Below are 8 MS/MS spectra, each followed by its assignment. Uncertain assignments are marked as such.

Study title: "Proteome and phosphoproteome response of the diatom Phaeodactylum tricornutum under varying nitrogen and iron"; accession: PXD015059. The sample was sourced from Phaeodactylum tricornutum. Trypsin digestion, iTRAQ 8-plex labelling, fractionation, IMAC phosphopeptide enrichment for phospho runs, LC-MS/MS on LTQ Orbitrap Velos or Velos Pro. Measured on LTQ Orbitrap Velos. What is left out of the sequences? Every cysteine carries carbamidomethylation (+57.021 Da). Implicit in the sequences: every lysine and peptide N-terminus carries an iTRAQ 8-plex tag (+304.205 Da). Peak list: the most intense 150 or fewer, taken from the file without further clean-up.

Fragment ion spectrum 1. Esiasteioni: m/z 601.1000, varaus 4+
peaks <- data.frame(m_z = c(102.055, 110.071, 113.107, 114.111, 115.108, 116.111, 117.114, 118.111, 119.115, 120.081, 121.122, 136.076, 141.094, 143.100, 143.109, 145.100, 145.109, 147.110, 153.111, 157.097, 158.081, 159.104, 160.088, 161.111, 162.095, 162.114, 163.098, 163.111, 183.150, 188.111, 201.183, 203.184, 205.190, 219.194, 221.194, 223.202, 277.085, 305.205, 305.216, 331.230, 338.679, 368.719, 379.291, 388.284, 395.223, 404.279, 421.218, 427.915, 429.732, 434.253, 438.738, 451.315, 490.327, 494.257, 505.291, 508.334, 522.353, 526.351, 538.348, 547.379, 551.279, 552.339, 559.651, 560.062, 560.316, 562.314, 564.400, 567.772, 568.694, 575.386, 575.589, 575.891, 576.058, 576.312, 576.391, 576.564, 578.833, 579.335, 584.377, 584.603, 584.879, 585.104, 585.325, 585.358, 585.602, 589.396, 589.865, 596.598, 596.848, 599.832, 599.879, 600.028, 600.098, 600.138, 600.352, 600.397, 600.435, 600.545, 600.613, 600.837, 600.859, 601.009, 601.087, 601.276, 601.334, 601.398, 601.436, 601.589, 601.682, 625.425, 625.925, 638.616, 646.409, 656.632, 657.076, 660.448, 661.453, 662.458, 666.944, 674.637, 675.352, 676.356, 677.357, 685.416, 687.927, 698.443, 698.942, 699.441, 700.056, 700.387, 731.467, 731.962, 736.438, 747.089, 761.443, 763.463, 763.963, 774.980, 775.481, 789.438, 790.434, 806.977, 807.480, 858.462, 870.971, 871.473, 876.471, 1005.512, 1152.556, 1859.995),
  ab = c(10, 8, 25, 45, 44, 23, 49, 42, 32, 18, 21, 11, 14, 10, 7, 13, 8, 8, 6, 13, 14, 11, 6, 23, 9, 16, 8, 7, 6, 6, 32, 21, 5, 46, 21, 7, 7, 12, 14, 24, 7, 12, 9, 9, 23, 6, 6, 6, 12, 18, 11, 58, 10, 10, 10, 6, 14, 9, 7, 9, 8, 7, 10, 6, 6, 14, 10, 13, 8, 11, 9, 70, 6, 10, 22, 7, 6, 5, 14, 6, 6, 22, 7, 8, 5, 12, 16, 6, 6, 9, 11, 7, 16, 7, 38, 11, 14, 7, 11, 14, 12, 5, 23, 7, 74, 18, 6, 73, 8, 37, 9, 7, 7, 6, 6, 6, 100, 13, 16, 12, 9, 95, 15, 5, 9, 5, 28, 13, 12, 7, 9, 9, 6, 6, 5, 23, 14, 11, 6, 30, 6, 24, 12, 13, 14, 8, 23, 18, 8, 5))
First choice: EAGNLSEM(+15.99)VGKPIK
Confidence: 0.99
What each peak is:
mz,ion
451.315,y1 +K
564.400,y2 +I
661.453,y3 +P
331.230,y3 2+
547.379,y4 2+ +K
575.891,y5 2+ +G
625.425,y6 2+ +V
698.942,y7 2+ +M(+15.99)
763.463,y8 2+ +E
806.977,y9 2+ +S
434.253,b1 +E
505.291,b2 +A
562.314,b3 +G
676.356,b4 +N
789.438,b5 +L
876.471,b6 +S
1005.512,b7 +E
1152.556,b8 +M(+15.99)
870.971,b11 2+ +VGK
666.944,y7-CH4SO 2+
731.467,y8-CH4SO 2+
774.980,y9-CH4SO 2+
858.462,b6-H2O
761.443,a5
585.104,precursor-CH4SO 4+
596.598,precursor-H2O 4+
596.848,precursor-NH3 4+
157.097,internal-VG
277.085,internal-EM(+15.99)
490.327,internal-GK
589.396,internal-VGK
736.438,internal-M(+15.99)VGK
102.055,imm(E)
305.216,tag ion
113.107,tag reporter
114.111,tag reporter
115.108,tag reporter
116.111,tag reporter
117.114,tag reporter
118.111,tag reporter
119.115,tag reporter
121.122,tag reporter
576.391,y5 2+ isotope
585.358,precursor-CH4SO 4+ isotope
585.602,precursor-CH4SO 4+ 2nd isotope
625.925,y6 2+ isotope
662.458,y3 isotope
677.357,b4 isotope
699.441,y7 2+ isotope
731.962,y8-CH4SO 2+ isotope
763.963,y8 2+ isotope
775.481,y9-CH4SO 2+ isotope
790.434,b5 isotope
807.480,y9 2+ isotope
871.473,b11 2+ isotope

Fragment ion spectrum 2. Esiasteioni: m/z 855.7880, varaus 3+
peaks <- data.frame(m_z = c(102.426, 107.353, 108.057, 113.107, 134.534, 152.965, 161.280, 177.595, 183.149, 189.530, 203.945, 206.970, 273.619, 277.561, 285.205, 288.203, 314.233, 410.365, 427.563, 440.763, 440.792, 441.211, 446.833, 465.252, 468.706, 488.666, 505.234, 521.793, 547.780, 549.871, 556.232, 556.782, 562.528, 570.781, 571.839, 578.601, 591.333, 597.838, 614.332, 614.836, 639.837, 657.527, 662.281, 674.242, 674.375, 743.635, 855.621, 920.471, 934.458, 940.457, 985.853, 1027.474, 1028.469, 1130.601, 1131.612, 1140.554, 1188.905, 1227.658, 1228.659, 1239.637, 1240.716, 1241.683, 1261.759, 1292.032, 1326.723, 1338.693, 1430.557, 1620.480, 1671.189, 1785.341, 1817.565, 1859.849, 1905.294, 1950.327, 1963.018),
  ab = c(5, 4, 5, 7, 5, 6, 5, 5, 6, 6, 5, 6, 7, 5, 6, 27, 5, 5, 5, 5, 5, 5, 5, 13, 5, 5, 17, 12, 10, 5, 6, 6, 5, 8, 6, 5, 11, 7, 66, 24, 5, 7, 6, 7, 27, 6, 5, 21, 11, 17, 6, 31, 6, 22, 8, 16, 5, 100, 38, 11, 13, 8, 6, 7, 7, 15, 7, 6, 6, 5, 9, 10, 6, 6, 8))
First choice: no reliable match

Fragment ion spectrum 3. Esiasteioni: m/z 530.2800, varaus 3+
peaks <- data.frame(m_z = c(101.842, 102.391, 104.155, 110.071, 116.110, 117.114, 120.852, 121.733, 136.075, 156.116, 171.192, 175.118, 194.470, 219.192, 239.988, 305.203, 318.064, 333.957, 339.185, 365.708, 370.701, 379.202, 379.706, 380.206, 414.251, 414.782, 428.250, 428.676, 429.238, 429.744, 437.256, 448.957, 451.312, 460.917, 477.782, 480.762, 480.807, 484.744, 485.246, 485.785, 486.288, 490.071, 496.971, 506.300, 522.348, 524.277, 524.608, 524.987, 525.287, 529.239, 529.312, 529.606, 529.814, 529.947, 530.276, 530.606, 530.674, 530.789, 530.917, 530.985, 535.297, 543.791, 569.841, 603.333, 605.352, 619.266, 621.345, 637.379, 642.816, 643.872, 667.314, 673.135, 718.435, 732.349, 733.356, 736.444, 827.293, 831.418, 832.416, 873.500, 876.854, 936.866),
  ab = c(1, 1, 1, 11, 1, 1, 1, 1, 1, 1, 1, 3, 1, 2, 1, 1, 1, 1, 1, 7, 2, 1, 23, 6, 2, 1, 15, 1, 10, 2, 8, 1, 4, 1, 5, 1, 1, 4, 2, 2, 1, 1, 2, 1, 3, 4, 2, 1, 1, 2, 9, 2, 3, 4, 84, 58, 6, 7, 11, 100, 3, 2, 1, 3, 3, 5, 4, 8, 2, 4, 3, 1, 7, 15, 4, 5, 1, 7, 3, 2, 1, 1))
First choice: no peptide assigned

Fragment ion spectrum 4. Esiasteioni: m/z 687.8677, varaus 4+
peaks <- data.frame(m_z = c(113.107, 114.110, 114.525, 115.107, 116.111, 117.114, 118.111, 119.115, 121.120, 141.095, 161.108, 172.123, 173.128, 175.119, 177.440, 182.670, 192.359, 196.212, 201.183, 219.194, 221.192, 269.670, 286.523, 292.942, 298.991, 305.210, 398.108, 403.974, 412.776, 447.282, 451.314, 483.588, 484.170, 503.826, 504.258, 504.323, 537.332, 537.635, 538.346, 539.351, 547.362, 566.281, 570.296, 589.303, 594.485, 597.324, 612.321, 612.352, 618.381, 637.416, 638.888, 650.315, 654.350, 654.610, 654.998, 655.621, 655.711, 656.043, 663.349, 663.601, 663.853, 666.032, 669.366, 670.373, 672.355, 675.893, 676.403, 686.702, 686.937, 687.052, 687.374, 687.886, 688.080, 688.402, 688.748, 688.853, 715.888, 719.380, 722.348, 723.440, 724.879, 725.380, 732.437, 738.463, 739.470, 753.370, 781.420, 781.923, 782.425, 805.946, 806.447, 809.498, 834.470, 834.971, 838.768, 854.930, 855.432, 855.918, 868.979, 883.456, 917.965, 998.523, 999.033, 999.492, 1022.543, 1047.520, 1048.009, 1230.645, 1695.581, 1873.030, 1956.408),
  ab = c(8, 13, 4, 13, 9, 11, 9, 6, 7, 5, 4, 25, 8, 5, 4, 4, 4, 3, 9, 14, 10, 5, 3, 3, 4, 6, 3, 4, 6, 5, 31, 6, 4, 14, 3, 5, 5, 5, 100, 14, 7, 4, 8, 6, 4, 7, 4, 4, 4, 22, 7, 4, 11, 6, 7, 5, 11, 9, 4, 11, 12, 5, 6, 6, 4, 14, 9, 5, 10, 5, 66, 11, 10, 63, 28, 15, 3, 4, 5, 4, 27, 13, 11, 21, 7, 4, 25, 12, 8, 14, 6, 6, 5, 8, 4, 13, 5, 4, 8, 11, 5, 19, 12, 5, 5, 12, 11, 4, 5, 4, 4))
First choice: SKS(+79.97)ITQDLM(+15.99)GSSATVSK
Confidence: 0.75
Lower-ranked matches: S(+79.97)KSITQDLM(+15.99)GSSATVSK, probability 0.20
Too few site-determining ions to place the modification firmly.
What each peak is, assuming the first:
mz,ion
451.314,y1 +K
538.346,y2 +S
637.416,y3 +V
738.463,y4 +T
809.498,y5 +A
412.776,b2 2+ +SK
724.879,b7 2+
781.420,b8 2+ +L
854.930,b9 2+ +M(+15.99)
883.456,b10 2+ +G
447.282,b3-H3PO4 2+
503.826,b4-H3PO4 2+
618.381,b6-H3PO4 2+
675.893,b7-H3PO4 2+
732.437,b8-H3PO4 2+
805.946,b9-H3PO4 2+
834.470,b10-H3PO4 2+
917.965,b11-H2O 2+
1047.520,b14-H2O 2+
1048.009,b14-NH3 2+
305.210,tag ion
113.107,tag reporter
114.110,tag reporter
115.107,tag reporter
116.111,tag reporter
117.114,tag reporter
118.111,tag reporter
119.115,tag reporter
121.120,tag reporter
504.323,b4-H3PO4 2+ isotope
539.351,y2 isotope
676.403,b7-H3PO4 2+ isotope
725.380,b7 2+ isotope
739.470,y4 isotope
781.923,b8 2+ isotope
782.425,b8 2+ 2nd isotope
806.447,b9-H3PO4 2+ isotope
834.971,b10-H3PO4 2+ isotope
855.432,b9 2+ isotope

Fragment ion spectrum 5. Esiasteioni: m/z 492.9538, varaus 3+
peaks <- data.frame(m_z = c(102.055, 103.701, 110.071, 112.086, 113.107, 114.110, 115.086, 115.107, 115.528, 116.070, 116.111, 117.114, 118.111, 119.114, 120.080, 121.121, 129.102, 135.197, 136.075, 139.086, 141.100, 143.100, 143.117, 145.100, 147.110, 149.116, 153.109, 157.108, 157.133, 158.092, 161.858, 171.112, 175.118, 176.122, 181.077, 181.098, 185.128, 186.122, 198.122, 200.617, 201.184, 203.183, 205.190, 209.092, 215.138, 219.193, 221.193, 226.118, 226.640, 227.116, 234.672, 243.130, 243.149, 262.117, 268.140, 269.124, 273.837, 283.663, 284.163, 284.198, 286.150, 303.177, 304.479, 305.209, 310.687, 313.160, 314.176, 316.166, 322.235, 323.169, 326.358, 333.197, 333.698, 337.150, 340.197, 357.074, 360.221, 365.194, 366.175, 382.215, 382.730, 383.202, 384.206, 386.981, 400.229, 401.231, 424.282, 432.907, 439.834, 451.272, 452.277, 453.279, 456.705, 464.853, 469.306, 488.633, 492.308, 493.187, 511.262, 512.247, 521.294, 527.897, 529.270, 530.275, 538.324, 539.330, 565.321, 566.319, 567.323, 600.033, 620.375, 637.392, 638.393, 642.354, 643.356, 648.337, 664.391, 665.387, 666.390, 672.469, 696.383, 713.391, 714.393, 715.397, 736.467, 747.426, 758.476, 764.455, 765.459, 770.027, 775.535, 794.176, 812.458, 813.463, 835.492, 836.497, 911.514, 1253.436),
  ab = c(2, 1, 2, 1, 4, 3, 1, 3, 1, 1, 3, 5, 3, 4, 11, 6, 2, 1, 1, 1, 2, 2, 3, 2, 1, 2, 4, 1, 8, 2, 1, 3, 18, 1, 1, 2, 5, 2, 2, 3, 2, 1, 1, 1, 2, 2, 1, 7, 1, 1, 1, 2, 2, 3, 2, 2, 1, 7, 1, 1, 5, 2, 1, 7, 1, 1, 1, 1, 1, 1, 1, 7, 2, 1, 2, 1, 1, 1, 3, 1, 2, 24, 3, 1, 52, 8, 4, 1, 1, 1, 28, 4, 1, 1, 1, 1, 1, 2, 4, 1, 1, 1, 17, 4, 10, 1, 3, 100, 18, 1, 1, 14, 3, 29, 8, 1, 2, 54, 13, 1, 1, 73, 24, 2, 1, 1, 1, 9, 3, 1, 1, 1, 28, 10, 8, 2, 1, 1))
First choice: FNVVALEPQR
Confidence: 0.99
What each peak is:
mz,ion
175.118,y1 +R
303.177,y2 +Q
400.229,y3 +P
200.617,y3 2+
529.270,y4 +E
642.354,y5 +L
713.391,y6 +A
812.458,y7 +V
452.277,b1 +F
566.319,b2 +N
665.387,b3 +V
764.455,b4 +V
835.492,b5 +A
157.108,y1-H2O
158.092,y1-NH3
286.150,y2-NH3
382.215,y3-H2O
383.202,y3-NH3
511.262,y4-H2O
512.247,y4-NH3
747.426,b4-NH3
424.282,a1
538.324,a2
637.392,a3
736.467,a4
143.117,internal-VA-CO
157.133,internal-AL-CO
171.112,internal-VA
185.128,internal-AL
198.122,internal-PQ-CO
215.138,internal-LE-CO
226.118,internal-PQ
243.130,internal-LE
284.198,internal-VAL
102.055,imm(E)
112.086,imm(R-NH3)
305.209,tag ion
113.107,tag reporter
114.110,tag reporter
115.107,tag reporter
116.111,tag reporter
117.114,tag reporter
118.111,tag reporter
119.114,tag reporter
121.121,tag reporter
176.122,y1 isotope
384.206,y3-NH3 isotope
401.231,y3 isotope
453.279,b1 isotope
530.275,y4 isotope
539.330,a2 isotope
567.323,b2 isotope
638.393,a3 isotope
643.356,y5 isotope
666.390,b3 isotope
714.393,y6 isotope
715.397,y6 2nd isotope
765.459,b4 isotope
813.463,y7 isotope
836.497,b5 isotope

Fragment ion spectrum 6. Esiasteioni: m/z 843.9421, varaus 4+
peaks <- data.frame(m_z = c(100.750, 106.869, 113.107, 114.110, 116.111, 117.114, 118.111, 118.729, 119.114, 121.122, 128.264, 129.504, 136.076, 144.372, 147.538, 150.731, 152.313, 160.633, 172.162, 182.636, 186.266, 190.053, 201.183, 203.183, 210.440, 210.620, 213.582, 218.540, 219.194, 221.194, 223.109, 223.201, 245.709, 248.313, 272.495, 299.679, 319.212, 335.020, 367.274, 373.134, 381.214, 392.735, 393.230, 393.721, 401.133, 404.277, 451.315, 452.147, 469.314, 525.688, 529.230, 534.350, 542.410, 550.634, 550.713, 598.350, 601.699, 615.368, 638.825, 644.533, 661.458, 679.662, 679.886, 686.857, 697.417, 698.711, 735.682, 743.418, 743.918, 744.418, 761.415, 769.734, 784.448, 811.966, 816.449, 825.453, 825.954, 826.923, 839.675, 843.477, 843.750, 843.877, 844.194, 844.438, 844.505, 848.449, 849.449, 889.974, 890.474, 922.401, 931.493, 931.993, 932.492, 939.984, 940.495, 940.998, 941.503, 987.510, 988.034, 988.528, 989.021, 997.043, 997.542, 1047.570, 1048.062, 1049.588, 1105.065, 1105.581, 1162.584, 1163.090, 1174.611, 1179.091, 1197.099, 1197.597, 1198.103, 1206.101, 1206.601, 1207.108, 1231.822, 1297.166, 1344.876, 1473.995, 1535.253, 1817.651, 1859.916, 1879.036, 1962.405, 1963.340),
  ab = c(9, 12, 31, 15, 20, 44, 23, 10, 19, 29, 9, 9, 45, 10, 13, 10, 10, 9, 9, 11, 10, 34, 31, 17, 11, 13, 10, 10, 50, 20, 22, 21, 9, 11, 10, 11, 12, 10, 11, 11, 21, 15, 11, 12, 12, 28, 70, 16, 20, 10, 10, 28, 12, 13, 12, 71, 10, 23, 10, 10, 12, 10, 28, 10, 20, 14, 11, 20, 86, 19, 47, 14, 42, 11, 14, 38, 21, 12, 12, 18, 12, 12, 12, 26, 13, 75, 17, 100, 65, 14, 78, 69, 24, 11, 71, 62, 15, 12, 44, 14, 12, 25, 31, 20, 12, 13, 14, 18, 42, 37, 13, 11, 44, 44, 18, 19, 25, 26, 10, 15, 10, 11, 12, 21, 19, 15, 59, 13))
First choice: VTKYEEQYETITDDSLSYM(+15.99)K as its M+1 isotope
Confidence: 0.99
What each peak is:
mz,ion
451.315,y1 +K
598.350,y2 +M(+15.99)
299.679,y2 2+
761.415,y3 +Y
381.214,y3 2+
848.449,y4 +S
404.277,b1 +V
469.314,b3 2+ +TK
615.368,b5 2+ +YE
679.886,b6 2+ +E
743.918,b7 2+ +Q
825.453,b8 2+ +Y
889.974,b9 2+ +E
940.495,b10 2+ +T
997.043,b11 2+ +I
1047.570,b12 2+ +T
1105.065,b13 2+ +D
1162.584,b14 2+ +D
1206.101,b15 2+ +S
534.350,y2-CH4SO
697.417,y3-CH4SO
784.448,y4-CH4SO
816.449,b8-H2O 2+
931.493,b10-H2O 2+
988.034,b11-H2O 2+
1197.099,b15-H2O 2+
1297.166,b17-H2O 2+
136.076,imm(Y)
113.107,tag reporter
114.110,tag reporter
116.111,tag reporter
117.114,tag reporter
118.111,tag reporter
119.114,tag reporter
121.122,tag reporter
744.418,b7 2+ isotope
825.954,b8 2+ isotope
849.449,y4 isotope
890.474,b9 2+ isotope
931.993,b10-H2O 2+ isotope
932.492,b10-H2O 2+ 2nd isotope
940.998,b10 2+ isotope
941.503,b10 2+ 2nd isotope
988.528,b11-H2O 2+ isotope
989.021,b11-H2O 2+ 2nd isotope
997.542,b11 2+ isotope
1048.062,b12 2+ isotope
1105.581,b13 2+ isotope
1163.090,b14 2+ isotope
1197.597,b15-H2O 2+ isotope
1198.103,b15-H2O 2+ 2nd isotope
1206.601,b15 2+ isotope
1207.108,b15 2+ 2nd isotope

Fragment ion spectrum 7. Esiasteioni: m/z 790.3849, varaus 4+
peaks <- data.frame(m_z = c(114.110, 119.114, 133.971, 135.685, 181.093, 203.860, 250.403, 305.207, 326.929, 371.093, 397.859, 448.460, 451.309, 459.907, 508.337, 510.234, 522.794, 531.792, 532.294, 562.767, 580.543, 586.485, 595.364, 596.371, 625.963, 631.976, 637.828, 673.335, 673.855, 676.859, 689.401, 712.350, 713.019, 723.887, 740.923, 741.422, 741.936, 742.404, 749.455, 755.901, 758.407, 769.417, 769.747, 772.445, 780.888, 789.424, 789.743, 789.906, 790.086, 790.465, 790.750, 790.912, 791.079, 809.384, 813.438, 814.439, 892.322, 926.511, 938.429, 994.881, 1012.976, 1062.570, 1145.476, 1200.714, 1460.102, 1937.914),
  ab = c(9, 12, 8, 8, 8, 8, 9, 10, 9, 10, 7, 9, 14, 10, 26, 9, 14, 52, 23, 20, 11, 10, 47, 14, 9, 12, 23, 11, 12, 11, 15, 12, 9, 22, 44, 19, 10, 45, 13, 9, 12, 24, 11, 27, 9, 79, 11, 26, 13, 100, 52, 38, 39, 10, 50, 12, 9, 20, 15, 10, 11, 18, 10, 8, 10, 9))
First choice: no confident match

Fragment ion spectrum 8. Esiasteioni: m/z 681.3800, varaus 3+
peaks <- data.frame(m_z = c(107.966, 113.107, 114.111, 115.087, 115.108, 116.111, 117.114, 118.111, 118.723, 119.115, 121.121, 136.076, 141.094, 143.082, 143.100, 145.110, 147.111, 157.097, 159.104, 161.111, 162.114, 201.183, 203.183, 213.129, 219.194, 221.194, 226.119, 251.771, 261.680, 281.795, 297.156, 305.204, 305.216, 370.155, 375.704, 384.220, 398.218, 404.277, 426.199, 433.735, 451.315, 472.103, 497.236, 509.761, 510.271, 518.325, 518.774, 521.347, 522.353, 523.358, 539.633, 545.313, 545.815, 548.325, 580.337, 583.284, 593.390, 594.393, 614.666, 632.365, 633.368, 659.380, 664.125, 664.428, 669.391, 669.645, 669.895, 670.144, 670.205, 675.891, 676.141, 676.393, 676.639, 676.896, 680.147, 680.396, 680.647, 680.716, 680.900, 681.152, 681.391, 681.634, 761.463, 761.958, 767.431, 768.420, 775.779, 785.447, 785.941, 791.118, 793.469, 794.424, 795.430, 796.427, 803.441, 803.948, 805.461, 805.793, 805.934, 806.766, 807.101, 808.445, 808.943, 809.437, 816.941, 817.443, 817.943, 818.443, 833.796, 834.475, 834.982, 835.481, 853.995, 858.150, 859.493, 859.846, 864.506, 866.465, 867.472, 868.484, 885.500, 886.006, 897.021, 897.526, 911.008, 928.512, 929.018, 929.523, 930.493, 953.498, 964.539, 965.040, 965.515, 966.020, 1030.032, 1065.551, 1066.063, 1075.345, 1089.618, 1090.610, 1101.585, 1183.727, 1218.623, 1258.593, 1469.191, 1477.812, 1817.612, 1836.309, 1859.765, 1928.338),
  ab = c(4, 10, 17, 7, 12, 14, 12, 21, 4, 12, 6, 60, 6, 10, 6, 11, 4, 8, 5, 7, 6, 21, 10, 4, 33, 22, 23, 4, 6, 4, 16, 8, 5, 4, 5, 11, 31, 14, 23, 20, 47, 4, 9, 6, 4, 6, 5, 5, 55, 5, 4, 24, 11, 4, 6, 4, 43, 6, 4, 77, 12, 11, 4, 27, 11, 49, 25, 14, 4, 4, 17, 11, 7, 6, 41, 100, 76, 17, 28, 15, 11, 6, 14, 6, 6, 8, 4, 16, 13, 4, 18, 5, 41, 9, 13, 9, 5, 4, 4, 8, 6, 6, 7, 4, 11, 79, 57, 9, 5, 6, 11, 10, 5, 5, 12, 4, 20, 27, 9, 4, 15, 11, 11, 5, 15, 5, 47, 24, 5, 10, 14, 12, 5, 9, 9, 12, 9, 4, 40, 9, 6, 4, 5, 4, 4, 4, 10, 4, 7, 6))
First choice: KPT(+79.97)YAEAAAK
Confidence: 0.85
Lower-ranked matches: KPTY(+79.97)AEAAAK, probability 0.15
Too few site-determining ions to place the modification firmly.
What each peak is, assuming the first:
mz,ion
451.315,y1 +K
522.353,y2 +A
261.680,y2 2+
593.390,y3 +A
664.428,y4 +A
793.469,y5 +E
864.506,y6 +A
676.393,b7-H3PO4 2+
681.391,precursor 3+
136.076,imm(Y)
305.216,tag ion
113.107,tag reporter
114.111,tag reporter
115.108,tag reporter
116.111,tag reporter
117.114,tag reporter
118.111,tag reporter
119.115,tag reporter
121.121,tag reporter
523.358,y2 isotope
594.393,y3 isotope
676.896,b7-H3PO4 2+ isotope